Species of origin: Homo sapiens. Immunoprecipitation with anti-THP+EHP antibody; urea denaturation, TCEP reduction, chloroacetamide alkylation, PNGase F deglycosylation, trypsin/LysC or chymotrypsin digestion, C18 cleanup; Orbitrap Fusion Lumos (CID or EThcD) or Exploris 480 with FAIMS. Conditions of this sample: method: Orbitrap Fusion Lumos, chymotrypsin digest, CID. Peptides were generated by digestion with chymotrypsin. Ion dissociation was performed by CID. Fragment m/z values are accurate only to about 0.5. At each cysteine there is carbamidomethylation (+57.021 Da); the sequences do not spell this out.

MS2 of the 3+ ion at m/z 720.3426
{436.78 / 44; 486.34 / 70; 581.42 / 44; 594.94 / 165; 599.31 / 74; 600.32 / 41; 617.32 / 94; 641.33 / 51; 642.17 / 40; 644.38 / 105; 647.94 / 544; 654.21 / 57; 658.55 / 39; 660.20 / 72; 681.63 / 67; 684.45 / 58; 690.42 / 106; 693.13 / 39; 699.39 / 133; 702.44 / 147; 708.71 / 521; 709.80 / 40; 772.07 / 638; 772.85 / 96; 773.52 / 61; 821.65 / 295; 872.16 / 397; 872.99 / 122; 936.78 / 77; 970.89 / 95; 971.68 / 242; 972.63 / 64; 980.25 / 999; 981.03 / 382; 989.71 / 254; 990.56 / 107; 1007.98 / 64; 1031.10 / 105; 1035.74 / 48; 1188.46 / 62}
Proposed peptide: VTSETVVRVPM[Oxidation]M[Oxidation]SREDQY
Est. probability: 90%
Molecular formula: C89H147N25O33S2
Explained intensity: 54%
Source protein: Plasma serine protease inhibitor (SERPINA5, P05154)
Protein positions: 225-242
Residues whose order the peaks leave open: V1-T2, V7-R8, P10-Q17
Annotated peaks: 436.78 is b8^2 | 486.34 is b9^2 | 594.94 is y9^2 | 617.32 is b6 | 644.38 is y10^2 | 772.07 is y12^2 | 821.65 is y13^2 | 872.16 is y14^2 | 936.78 is y15^2 | 970.89 is y16-H2O^2 | 971.68 is b9 | 972.63 is b9 isotope | 980.25 is y16^2 | 989.71 is b17^2 | 1188.46 is y9